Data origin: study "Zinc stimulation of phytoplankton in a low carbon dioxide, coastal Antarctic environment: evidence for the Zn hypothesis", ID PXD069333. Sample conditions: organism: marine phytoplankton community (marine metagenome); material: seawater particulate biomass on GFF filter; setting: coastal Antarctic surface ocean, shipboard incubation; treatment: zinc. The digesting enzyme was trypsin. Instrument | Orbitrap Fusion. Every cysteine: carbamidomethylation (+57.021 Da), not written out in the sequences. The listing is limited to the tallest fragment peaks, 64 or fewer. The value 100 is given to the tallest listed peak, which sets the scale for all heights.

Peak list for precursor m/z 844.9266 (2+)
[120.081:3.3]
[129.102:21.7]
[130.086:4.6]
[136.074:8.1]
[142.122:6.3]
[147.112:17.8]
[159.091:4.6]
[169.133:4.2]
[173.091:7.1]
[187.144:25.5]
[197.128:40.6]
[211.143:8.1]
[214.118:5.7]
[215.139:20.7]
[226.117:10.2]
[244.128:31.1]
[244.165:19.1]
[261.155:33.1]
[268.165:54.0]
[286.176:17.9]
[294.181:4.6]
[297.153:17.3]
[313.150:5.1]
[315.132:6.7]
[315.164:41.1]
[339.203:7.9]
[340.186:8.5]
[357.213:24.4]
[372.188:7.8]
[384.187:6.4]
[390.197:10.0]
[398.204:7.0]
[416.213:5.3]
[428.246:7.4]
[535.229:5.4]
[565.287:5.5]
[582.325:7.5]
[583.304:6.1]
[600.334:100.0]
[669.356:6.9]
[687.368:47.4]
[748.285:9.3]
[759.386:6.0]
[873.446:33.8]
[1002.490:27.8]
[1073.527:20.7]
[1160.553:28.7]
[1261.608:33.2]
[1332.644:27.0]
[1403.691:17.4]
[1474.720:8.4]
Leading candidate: ITAAATSAEWSPLENK, 0.99
Modified residues: none
Formula: C74H117N19O26
Theoretical neutral mass: 1687.8417 Da
Precursor error: -1.8 ppm
Share of listed intensity explained: 85%
Bond coverage: 13 of 15
Neutral mass: 1687.839 Da
Residues whose order the peaks leave open: I1-T2, P12-L13
Peaks accounted for: 129.10 (y1-H2O), 130.09 (y1-NH3), 147.11 (y1), 159.09 (W immonium), 173.09 (int. TA), 187.14 (a2), 197.13 (b2-H2O), 211.14 (int. PL), 214.12 (int. AAA), 215.14 (b2), 244.13 (y2-NH3), 261.16 (y2), 268.17 (b3-H2O), 286.18 (b3), 315.16 (int. TAAA), 339.20 (b4-H2O), 340.19 (int. PLE), 357.21 (b4), 372.19 (y3-H2O), 390.20 (y3), 428.25 (b5), 582.33 (y5-H2O), 583.30 (y5-NH3), 600.33 (y5), 669.36 (b8-H2O), 687.37 (b8), 873.45 (y7), 1002.49 (b10), 1073.53 (y9), 1160.55 (y10), 1261.61 (y11), 1332.64 (y12), 1403.69 (y13), 1474.72 (y14)